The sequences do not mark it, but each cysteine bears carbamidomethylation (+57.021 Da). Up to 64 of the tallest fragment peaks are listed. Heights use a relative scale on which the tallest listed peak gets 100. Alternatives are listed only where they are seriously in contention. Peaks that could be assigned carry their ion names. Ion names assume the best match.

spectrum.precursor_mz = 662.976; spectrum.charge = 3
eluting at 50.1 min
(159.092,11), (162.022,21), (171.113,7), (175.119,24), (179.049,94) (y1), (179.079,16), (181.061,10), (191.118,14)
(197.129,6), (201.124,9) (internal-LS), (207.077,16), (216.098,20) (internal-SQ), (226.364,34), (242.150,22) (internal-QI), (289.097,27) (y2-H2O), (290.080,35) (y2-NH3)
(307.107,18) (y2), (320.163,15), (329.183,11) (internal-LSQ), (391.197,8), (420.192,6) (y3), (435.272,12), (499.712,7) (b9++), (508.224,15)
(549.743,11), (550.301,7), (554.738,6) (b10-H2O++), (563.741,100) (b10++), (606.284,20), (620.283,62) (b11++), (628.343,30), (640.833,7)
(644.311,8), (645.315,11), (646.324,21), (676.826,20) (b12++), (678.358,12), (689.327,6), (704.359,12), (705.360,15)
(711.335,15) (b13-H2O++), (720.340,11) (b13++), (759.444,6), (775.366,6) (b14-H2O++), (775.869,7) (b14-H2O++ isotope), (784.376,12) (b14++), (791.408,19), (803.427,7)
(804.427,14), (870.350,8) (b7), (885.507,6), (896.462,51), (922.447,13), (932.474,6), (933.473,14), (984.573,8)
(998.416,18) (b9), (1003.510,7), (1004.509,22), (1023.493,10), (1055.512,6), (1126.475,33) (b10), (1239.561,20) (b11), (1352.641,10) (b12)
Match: MTSHHFEGAQILSQLQC
P(correct): 0.99
Modifications: only the fixed ones; Monoisotopic mass: 1985.9088 Da; Matched intensity: 51%; Cleavages seen: 9 of 16; Protein: Unconventional myosin-VI (MYO6, Q9UM54); Specificity: one end was not made by the enzyme

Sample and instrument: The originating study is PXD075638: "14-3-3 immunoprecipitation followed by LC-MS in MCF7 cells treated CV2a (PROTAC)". The sample material stems from Homo sapiens. Conditions of this sample: strain: MCF7; material: cells; extract: pan-14-3-3 immunoprecipitation. Enzyme used for proteolysis: trypsin. Recorded with HCD fragmentation (instrument: Orbitrap Exploris 480).